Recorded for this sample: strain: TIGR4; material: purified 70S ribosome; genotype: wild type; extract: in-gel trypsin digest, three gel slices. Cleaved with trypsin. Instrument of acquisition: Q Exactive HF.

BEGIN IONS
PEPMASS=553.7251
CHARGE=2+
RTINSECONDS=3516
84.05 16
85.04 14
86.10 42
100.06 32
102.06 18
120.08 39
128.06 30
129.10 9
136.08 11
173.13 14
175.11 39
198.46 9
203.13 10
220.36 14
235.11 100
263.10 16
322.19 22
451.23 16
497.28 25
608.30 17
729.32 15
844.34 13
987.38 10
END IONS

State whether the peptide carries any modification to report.
The answer is no.

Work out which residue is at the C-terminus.
R, arginine.

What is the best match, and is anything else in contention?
{"DFDYDEFR": "very high, 99%"}

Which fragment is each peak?
322.19 y2 +FR
451.23 y3 +E
729.32 y5 +YD
844.34 y6 +D
263.10 b2 +DF
235.11 a2
84.05 imm(E-H2O)
120.08 imm(F)
136.08 imm(Y)